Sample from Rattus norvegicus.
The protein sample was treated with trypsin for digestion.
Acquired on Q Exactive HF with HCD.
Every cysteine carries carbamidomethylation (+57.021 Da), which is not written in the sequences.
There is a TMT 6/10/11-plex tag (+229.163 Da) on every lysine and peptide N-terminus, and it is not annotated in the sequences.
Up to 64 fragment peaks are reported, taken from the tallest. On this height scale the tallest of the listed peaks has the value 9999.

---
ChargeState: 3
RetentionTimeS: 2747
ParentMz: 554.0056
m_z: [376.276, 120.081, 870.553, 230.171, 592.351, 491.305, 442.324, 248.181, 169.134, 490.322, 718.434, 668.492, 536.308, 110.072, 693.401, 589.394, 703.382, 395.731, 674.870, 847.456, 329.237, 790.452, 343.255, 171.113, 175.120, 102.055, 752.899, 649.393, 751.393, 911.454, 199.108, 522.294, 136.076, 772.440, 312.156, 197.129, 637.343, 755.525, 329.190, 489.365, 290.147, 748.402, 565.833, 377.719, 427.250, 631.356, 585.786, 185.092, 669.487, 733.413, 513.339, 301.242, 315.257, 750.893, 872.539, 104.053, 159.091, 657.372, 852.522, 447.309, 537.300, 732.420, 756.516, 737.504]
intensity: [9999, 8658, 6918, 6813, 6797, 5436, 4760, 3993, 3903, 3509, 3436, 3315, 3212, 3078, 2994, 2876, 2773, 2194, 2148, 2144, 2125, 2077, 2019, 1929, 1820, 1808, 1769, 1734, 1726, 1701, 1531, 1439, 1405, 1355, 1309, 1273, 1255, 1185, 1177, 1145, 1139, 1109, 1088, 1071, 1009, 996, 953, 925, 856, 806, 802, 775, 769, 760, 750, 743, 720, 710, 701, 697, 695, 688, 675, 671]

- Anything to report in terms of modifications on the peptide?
  No modification to report.

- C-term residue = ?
  It is lysine (K).

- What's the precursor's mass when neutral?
  1658.995 Da, which is the difference m/z − 1.00728 multiplied by 3.

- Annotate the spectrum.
  376.28 = y1, 491.31 = y2, 592.35 = y3, 693.40 = y4, 790.45 = y5, 395.73 = y5 2+, 329.24 = b1, 442.32 = b2, 668.49 = b4, 755.53 = b5, 870.55 = b6, 772.44 = y5-H2O, 301.24 = a1, 230.17 = tag ion

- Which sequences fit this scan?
  - VLLISDPTTDK (prob. 0.99)

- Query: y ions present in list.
  y1, y2, y3, y4 and y5.

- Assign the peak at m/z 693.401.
  The signal at m/z 693.401 corresponds to y4, namely the last 4 residues (TTDK), charge 1+.

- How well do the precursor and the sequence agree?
  That is an error of +5.4 ppm, since the calculated m/z is 554.0026.